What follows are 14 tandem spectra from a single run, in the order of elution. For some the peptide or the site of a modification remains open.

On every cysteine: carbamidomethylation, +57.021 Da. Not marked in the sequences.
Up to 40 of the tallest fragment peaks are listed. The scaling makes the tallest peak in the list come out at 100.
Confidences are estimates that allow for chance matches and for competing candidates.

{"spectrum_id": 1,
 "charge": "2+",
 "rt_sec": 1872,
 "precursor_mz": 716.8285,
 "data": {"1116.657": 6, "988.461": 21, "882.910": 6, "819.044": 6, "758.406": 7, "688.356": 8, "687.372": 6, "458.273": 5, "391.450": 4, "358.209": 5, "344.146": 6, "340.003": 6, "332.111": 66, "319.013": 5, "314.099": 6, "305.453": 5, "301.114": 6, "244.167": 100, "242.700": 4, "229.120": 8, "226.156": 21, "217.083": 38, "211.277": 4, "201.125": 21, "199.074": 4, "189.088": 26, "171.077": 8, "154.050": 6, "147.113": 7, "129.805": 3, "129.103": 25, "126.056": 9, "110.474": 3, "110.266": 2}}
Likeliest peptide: SEDLDN[Deamidated]ATEVNPK
Match probability: 0.98
Also possible: -
PTMs: deamidation on N6
Species: Homo sapiens
Peak assignments: 244.167 -> y2 | 332.111 -> b3 | 217.083 -> b2 | 189.088 -> a2 | 129.103 -> y1-H2O | 201.125 -> int. DL-CO | 988.461 -> y9 | 226.156 -> y2-H2O | 229.120 -> int. DL | 758.406 -> y7 | 147.113 -> y1 | 344.146 -> int. DLD | 314.099 -> b3-H2O | 687.372 -> y6 | 358.209 -> y3 | 199.074 -> b2-H2O

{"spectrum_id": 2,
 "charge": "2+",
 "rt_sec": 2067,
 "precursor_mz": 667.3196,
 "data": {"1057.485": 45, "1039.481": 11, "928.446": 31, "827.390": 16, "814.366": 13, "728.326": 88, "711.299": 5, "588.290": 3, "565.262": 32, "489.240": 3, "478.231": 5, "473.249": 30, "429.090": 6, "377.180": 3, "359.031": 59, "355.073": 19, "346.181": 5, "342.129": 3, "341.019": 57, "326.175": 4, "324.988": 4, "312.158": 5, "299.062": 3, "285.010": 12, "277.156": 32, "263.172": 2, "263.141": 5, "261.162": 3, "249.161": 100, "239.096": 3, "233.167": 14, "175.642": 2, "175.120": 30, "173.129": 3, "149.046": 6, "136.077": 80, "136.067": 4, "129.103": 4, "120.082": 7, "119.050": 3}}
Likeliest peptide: YIQ[Deamidated]TVYSTSDR
Match probability: 0.99
Also possible: -
PTMs: deamidation on Q3
Species: Homo sapiens
Peak assignments: 249.161 -> a2 | 728.326 -> y6 | 136.077 -> Imm-Y | 1057.485 -> y9 | 565.262 -> y5 | 277.156 -> b2 | 928.446 -> y8 | 175.120 -> y1 | 827.390 -> y7 | 1039.481 -> y9-H2O | 478.231 -> y4 | 263.141 -> int. VY | 711.299 -> y6-NH3 | 377.180 -> y3 | 489.240 -> b4-H2O

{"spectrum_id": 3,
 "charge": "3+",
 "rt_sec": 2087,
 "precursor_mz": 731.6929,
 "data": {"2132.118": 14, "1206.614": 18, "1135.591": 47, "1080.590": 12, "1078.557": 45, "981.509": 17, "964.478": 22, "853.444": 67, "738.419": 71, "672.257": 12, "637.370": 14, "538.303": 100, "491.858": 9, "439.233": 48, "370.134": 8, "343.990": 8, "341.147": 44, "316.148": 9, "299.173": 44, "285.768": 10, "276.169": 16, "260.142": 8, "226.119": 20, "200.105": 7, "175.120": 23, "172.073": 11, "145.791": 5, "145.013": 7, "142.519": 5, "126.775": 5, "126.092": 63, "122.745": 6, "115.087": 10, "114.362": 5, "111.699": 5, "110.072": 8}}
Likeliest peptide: [Acetyl]-NGSSNTGAKQAGPQDTVVYTR
Match probability: 0.98
Also possible: -
PTMs: acetylation on the N-terminus
Species: Homo sapiens
Peak assignments: 538.303 -> y4 | 738.419 -> y6 | 853.444 -> y7 | 439.233 -> y3 | 1135.591 -> y10 | 1078.557 -> y9 | 341.147 -> int. PQD | 175.120 -> y1 | 964.478 -> y8-NH3 | 226.119 -> int. PQ | 1206.614 -> y11 | 981.509 -> y8 | 276.169 -> y2 | 637.370 -> y5 | 370.134 -> b4-H2O | 200.105 -> int. QA

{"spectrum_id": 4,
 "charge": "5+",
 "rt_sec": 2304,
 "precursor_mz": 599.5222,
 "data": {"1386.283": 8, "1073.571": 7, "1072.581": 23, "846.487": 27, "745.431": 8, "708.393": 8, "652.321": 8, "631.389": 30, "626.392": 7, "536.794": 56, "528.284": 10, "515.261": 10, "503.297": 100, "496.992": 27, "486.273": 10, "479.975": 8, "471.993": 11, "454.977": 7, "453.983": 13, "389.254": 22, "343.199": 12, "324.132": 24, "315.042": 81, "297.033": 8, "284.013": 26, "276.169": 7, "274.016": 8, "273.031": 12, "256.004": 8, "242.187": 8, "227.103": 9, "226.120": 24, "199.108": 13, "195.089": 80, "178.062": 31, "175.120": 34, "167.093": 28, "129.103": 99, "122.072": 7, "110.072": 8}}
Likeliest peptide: GHENTTGKKDLDGLIKVDPETNKNITR
Match probability: 0.90
Also possible: -
PTMs: none
Species: Homo sapiens
Peak assignments: 503.297 -> y4 | 195.089 -> b2 | 536.794 -> y9 2+ | 175.120 -> y1 | 631.389 -> y5 | 167.093 -> a2 | 846.487 -> y7 | 324.132 -> b3 | 1072.581 -> y9 | 389.254 -> y3 | 199.108 -> int. PE-CO | 343.199 -> int. KVD | 486.273 -> y4-NH3 | 528.284 -> y9-NH3 2+ | 227.103 -> int. PE | 745.431 -> y6 | 110.072 -> Imm-H | 242.187 -> int. IK | 276.169 -> y2

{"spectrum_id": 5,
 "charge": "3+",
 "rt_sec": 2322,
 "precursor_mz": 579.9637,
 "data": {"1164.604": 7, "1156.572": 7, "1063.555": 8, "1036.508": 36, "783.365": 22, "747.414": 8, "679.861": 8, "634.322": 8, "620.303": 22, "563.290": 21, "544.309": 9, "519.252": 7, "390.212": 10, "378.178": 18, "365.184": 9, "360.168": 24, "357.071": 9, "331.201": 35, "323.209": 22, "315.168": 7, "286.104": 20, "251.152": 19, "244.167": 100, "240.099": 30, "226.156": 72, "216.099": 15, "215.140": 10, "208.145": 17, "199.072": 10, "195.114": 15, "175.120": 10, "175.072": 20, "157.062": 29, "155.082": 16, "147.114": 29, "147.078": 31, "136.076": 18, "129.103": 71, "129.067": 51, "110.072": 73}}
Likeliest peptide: QIHPPKPGVYTETNR via the M+1 peak
Match probability: 0.60
Also possible: Q[Deamidated]IHPPKPGVYTETNR (0.30)
The extra dalton could be deamidation or an isotope peak.
Species: Homo sapiens
Peak assignments for the leading candidate: 110.072 -> Imm-H | 1036.508 -> y9 | 620.303 -> y5 | 323.209 -> int. PPK | 783.365 -> y6 | 136.076 -> Imm-Y | 390.212 -> y3 | 175.120 -> y1 | 679.861 -> y12 2+ | 519.252 -> y4 | 1164.604 -> y10

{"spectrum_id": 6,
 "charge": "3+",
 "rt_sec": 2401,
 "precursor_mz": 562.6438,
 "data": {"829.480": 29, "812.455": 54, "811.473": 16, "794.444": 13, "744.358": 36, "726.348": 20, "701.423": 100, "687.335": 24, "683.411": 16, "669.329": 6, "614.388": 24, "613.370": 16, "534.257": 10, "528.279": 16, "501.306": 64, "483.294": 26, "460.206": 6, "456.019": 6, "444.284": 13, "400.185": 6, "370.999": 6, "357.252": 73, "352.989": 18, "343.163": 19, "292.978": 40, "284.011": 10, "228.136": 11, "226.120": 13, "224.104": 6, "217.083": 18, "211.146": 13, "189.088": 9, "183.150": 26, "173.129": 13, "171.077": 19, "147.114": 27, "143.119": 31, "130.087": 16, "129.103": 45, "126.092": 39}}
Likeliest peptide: [Acetyl]-TDKDGKGIQSLGSPIK
Match probability: 0.80
Also possible: TDKDGK[Acetyl]GIQSLGSPIK (0.15)
Too few site-determining ions to place the modification firmly.
Species: Homo sapiens
Peak assignments for the leading candidate: 701.423 -> y7 | 357.252 -> y3 | 501.306 -> y5 | 812.455 -> y8-NH3 | 129.103 -> y1-H2O | 744.358 -> b7 | 829.480 -> y8 | 147.114 -> y1 | 183.150 -> int. PI-CO | 483.294 -> y5-H2O | 614.388 -> y6 | 687.335 -> b6 | 726.348 -> b7-H2O | 130.087 -> y1-NH3 | 811.473 -> y8-H2O | 683.411 -> y7-H2O | 211.146 -> int. PI | 444.284 -> y4 | 669.329 -> b6-H2O

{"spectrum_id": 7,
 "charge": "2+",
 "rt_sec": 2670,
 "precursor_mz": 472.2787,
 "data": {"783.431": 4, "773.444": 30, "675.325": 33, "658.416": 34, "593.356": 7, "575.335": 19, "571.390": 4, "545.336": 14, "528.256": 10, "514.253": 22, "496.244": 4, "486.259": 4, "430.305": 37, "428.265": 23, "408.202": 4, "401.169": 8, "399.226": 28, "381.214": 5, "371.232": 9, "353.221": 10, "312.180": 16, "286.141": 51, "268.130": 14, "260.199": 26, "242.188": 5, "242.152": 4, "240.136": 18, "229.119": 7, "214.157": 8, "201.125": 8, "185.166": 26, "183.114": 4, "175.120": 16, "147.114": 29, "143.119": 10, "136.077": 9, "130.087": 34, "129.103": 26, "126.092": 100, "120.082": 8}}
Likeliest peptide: [Acetyl]-KDLDGLIK
Match probability: 0.99
Also possible: -
PTMs: acetylation on the N-terminus
Species: Homo sapiens
Peak assignments: 286.141 -> b2 | 430.305 -> y4 | 658.416 -> y6 | 130.087 -> y1-NH3 | 773.444 -> y7 | 147.114 -> y1 | 399.226 -> b3 | 129.103 -> y1-H2O | 260.199 -> y2 | 514.253 -> b4 | 268.130 -> b2-H2O | 545.336 -> y5 | 143.119 -> a1 | 371.232 -> a3 | 401.169 -> int. DLDG | 201.125 -> int. DL-CO | 229.119 -> int. DL | 242.188 -> y2-H2O | 381.214 -> b3-H2O | 496.244 -> b4-H2O | 486.259 -> a4

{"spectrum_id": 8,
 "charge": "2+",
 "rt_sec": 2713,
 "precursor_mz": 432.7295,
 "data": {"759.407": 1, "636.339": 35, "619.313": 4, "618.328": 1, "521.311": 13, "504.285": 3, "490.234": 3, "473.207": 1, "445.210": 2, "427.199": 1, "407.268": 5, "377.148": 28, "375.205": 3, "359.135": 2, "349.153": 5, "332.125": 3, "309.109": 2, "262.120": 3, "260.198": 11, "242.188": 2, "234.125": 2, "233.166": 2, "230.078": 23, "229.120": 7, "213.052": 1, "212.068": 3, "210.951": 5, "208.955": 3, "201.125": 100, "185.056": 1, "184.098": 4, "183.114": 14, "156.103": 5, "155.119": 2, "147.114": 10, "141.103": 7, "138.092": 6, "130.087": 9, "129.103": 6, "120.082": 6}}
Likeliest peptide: DLN[Deamidated]NFIK
Match probability: 0.98
Also possible: -
PTMs: deamidation on N3
Species: Homo sapiens
Peak assignments: 201.125 -> a2 | 636.339 -> y5 | 377.148 -> int. N[Deamidated]NF | 230.078 -> int. N[Deamidated]N | 521.311 -> y4 | 260.198 -> y2 | 147.114 -> y1 | 130.087 -> y1-NH3 | 229.120 -> b2 | 120.082 -> Imm-F | 129.103 -> y1-H2O | 407.268 -> y3 | 619.313 -> y5-NH3 | 504.285 -> y4-NH3 | 262.120 -> int. NF | 375.205 -> int. NFI | 490.234 -> int. LN[Deamidated]NF | 234.125 -> int. NF-CO | 242.188 -> y2-H2O

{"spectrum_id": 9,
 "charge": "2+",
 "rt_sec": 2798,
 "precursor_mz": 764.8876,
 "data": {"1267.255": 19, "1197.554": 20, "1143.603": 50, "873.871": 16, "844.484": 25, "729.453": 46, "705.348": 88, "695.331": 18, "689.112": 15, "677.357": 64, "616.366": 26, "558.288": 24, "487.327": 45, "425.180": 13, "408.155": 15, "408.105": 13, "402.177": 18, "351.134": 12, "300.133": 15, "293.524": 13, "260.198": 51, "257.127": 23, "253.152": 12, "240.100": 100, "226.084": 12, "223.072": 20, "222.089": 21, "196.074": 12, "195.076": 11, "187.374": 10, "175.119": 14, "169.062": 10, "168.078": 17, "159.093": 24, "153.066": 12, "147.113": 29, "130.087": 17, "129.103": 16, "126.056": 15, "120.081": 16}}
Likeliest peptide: [Acetyl]-TNQGNQDLENLIK
Match probability: 0.99
Also possible: -
PTMs: acetylation on the N-terminus
Species: Homo sapiens
Peak assignments: 240.100 -> b2-H2O | 260.198 -> y2 | 1143.603 -> y10 | 729.453 -> y6 | 487.327 -> y4 | 147.113 -> y1 | 616.366 -> y5 | 844.484 -> y7 | 130.087 -> y1-NH3 | 129.103 -> y1-H2O | 300.133 -> int. NQG | 425.180 -> b4-H2O

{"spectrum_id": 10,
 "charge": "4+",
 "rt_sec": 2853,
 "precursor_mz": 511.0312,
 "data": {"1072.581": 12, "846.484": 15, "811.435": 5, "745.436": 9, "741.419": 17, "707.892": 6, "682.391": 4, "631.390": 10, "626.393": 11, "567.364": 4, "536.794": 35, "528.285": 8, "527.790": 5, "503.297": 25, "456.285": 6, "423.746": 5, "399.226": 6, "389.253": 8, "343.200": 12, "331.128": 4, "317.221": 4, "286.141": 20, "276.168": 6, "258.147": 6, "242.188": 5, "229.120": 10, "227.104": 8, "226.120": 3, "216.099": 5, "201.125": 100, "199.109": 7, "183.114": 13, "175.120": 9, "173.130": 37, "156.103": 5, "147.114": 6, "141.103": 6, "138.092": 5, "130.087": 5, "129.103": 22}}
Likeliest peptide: DLDGLIKVDPETNKNITR
Match probability: 0.99
Also possible: -
PTMs: none
Species: Homo sapiens
Peak assignments: 201.125 -> a2 | 536.794 -> y9 2+ | 503.297 -> y4 | 286.141 -> int. LDG | 846.484 -> y7 | 1072.581 -> y9 | 343.200 -> int. KVD | 229.120 -> b2 | 631.390 -> y5 | 175.120 -> y1 | 745.436 -> y6 | 389.253 -> y3 | 528.285 -> y9-NH3 2+ | 227.104 -> int. PE | 199.109 -> int. PE-CO | 707.892 -> y12 2+ | 276.168 -> y2 | 456.285 -> int. IKVD | 399.226 -> int. LDGL | 527.790 -> y9-H2O 2+ | 423.746 -> y7 2+ | 216.099 -> int. TN | 242.188 -> int. IK

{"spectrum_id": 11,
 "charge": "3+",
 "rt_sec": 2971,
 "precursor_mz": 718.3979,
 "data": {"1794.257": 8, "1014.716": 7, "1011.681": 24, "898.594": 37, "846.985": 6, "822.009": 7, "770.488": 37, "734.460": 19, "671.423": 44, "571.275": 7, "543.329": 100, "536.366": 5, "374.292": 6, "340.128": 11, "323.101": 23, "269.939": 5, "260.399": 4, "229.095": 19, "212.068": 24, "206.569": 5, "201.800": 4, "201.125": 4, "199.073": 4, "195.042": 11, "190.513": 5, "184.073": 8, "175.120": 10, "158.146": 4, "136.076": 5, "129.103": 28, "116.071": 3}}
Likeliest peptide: NNQSQDLDNLIKVKPSALR
Match probability: 0.90
Also possible: -
PTMs: none
Species: Homo sapiens
Peak assignments: 543.329 -> y5 | 671.423 -> y6 | 770.488 -> y7 | 898.594 -> y8 | 212.068 -> b2-NH3 | 1011.681 -> y9 | 229.095 -> b2 | 340.128 -> b3-NH3 | 175.120 -> y1 | 846.985 -> y15-NH3 2+

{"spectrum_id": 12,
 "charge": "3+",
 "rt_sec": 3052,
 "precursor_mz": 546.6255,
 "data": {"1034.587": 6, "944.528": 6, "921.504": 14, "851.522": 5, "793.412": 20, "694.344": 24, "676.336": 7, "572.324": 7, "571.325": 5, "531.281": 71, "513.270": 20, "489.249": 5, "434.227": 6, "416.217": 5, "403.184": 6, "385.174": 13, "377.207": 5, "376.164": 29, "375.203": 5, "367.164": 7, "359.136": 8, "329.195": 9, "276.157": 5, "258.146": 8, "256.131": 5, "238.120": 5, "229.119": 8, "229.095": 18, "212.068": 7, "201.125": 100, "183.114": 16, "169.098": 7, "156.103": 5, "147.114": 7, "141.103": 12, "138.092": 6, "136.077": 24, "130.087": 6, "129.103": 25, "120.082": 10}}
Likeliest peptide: DLNNFIKVYPGTEK
Match probability: 0.99
Also possible: -
PTMs: none
Species: Homo sapiens
Peak assignments: 201.125 -> a2 | 531.281 -> y5 | 376.164 -> int. NNF | 129.103 -> y1-H2O | 136.077 -> Imm-Y | 694.344 -> y6 | 513.270 -> y5-H2O | 793.412 -> y7 | 229.095 -> int. NN | 921.504 -> y8 | 385.174 -> int. PGTE | 120.082 -> Imm-F | 229.119 -> b2 | 258.146 -> y2-H2O | 147.114 -> y1 | 676.336 -> y6-H2O | 434.227 -> y4 | 1034.587 -> y9 | 130.087 -> y1-NH3 | 944.528 -> b8 | 489.249 -> int. LNNF | 238.120 -> int. PGT-H2O | 375.203 -> int. NFI | 416.217 -> y4-H2O | 276.157 -> y2 | 256.131 -> int. PGT | 377.207 -> y3

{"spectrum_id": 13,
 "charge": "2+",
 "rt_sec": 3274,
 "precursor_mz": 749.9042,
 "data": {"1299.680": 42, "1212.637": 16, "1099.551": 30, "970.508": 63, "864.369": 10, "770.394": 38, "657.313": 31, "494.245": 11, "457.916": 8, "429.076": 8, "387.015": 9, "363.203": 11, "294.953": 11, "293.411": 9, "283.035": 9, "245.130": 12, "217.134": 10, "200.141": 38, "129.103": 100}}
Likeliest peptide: AKSLESLIYMSTR
Match probability: 0.99
Also possible: -
PTMs: none
Species: Homo sapiens
Peak assignments: 970.508 -> y8 | 1299.680 -> y11 | 770.394 -> y6 | 200.141 -> b2 | 657.313 -> y5 | 1099.551 -> y9 | 1212.637 -> y10 | 494.245 -> y4 | 363.203 -> y3

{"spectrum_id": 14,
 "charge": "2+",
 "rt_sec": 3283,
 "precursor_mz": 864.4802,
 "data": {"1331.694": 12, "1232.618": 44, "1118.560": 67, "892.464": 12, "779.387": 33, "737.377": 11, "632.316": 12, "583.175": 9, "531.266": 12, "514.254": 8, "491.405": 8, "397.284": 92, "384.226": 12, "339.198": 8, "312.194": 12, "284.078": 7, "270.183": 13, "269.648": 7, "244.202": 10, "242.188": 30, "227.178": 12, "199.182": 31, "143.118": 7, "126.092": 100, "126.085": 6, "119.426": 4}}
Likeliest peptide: [Acetyl]-LIKVNPEIFTNNQR
Match probability: 0.98
Also possible: -
PTMs: acetylation on the N-terminus
Species: Homo sapiens
Peak assignments: 397.284 -> b3 | 1118.560 -> y9 | 1232.618 -> y10 | 779.387 -> y6 | 242.188 -> int. IK | 1331.694 -> y11 | 632.316 -> y5 | 531.266 -> y4 | 892.464 -> y7

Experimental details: Source organism: Homo sapiens. The peptides come from proteins digested with trypsin. MS/MS fragmentation: HCD.